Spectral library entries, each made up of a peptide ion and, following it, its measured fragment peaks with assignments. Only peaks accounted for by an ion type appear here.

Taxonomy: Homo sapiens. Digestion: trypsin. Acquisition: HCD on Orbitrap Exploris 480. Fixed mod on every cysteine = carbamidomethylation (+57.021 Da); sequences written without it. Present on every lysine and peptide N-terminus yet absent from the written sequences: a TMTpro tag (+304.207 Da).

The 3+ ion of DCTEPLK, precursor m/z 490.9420
```
305.214,"712" = intact tag
331.232,"74" = y(3)(2+)
392.248,"64" = a(1)
420.241,"287" = b(1)
451.320,"999" = y(1)
564.404,"380" = y(2)
580.271,"136" = b(2)
653.324,"65" = a(3)
661.457,"214" = y(3)
663.309,"92" = b(3)-H2O
681.319,"116" = b(3)
782.366,"64" = a(4)
810.361,"98" = b(4)
```
Probability correct: 99%

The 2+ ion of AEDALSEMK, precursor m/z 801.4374
```
305.214,"707" = intact tag
348.257,"135" = a(1)
376.251,"308" = b(1)
451.320,"999" = y(1)
505.295,"143" = b(2)
582.360,"228" = y(2)
620.321,"585" = b(3)
691.358,"395" = b(4)
711.403,"161" = y(3)
798.434,"316" = y(4)
804.441,"355" = b(5)
891.475,"164" = b(6)
982.556,"130" = y(6)
1020.516,"187" = b(7)
```
Probability correct: 99%

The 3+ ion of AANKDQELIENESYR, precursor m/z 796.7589
```
112.087,"216" = imm. R-NH3
136.076,"355" = imm. Y
158.092,"219" = y(1)-NH3
175.119,"999" = y(1)
305.214,"959" = intact tag
348.256,"137" = a(1)
376.252,"235" = b(1)
425.215,"179" = y(3)
554.836,"224" = b(5)(2+)
668.300,"158" = y(5)
683.383,"130" = b(7)(2+)
1023.514,"170" = y(8)
1280.610,"337" = y(10)
1395.643,"120" = y(11)
```
Probability correct: 99%